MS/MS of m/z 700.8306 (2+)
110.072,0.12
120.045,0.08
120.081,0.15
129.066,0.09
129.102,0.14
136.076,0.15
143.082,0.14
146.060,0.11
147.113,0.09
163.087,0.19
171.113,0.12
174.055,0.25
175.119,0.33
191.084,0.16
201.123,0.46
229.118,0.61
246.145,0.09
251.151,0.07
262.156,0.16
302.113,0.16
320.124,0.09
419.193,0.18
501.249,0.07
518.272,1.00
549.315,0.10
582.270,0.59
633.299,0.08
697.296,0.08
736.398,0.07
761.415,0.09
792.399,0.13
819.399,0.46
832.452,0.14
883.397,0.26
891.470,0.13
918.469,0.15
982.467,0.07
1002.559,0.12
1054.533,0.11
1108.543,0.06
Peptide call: VEW(kyn)VSVDPYM(ox)R (high, 85%)
Chemical formula: C62H93N15O20S; Theoretical neutral mass: 1399.6442 Da; Precursor error: +1.7 ppm; Measured neutral mass: 1399.647 Da; Order not shown by the fragments: V1-E2, S5-V6, P8-M10
Peak identities:
175.12	y1
582.27	y4
697.30	y5
883.40	y7
982.47	y8
229.12	b2
419.19	b3
518.27	y4-CH4SO
633.30	y5-CH4SO
819.40	y7-CH4SO
918.47	y8-CH4SO
1108.54	y9-CH4SO
201.12	a2
302.11	internal EW(kyn)-H2O
320.12	internal EW(kyn)
136.08	immonium Y

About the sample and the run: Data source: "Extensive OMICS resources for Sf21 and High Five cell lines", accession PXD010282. Organisms in this study: Spodoptera frugiperda and Trichoplusia ni. Recorded for this sample: strain: Sf21; material: cells; extract: tryptic peptides, high pH reversed-phase prefractionated; method: MaxQuant Andromeda peak list, HCD FTMS. The proteins had been digested by trypsin. Peaks come from MaxQuant's processed lists, in which most multiply charged fragments are given as 1+.